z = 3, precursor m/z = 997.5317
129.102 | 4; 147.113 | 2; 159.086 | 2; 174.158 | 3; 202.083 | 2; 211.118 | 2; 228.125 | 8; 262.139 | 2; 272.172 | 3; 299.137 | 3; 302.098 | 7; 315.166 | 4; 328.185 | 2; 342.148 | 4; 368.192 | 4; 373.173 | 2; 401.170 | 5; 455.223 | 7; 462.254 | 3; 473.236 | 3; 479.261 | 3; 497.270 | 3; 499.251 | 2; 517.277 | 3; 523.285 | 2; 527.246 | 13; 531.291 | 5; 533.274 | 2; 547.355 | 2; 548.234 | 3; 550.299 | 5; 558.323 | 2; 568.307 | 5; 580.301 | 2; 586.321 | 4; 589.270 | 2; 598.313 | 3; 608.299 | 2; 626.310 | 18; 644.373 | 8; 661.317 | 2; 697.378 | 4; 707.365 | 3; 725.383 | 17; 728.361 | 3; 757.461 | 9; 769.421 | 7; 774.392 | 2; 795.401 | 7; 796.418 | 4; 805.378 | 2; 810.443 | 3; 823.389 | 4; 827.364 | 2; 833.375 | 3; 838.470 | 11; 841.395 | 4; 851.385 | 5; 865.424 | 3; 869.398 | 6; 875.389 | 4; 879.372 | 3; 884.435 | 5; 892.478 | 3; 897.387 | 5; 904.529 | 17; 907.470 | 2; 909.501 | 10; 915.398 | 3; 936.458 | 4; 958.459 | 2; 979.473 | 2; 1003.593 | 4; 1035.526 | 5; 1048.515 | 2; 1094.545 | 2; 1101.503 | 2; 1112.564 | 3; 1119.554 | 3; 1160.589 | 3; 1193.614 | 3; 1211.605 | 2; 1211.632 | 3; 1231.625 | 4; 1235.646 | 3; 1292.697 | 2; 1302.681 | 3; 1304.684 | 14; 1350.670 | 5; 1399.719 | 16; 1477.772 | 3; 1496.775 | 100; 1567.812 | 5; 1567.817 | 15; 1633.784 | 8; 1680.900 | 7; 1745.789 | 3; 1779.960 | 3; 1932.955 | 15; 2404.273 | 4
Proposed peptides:
1) LNSASIPSNVEVVIAPPAAYLDHAVSLN(deam)K (confidence 98%)
Share of listed intensity explained: 43%
Bonds covered: 17 of 28
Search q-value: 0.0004
Precursor neutral mass: 2989.573 Da
Stretches of unproven order: L1-S3, A4-S5, P7-N9, V10-E11, Y20-D22, H23-V25, S26-L27
Fragment assignments: 1496.775 [y14], 626.310 [int PSNVEV], 1399.719 [y13], 527.246 [int PSNVE], 769.421 [y7], 455.223 [b5-H2O], 1680.900 [y16], 1567.812 [y15], 884.435 [b9], 568.307 [b6-H2O], 315.166 [b3], 129.102 [y1-H2O], 586.321 [b6], 1231.625 [y11], 368.192 [b4-H2O], 1160.589 [y10], 1477.772 [b15-NH3], 1779.960 [y17], 299.137 [int PSN], 1112.564 [b11], 1302.681 [y12], 462.254 [y4], 473.236 [b5], 1193.614 [b12-H2O], 1211.632 [b12], 558.323 [a6], 262.139 [y2], 328.185 [int VEV], 147.113 [y1], 1094.545 [b11-H2O], 1292.697 [b13-H2O]

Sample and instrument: Enzymatic digestion was performed using trypsin.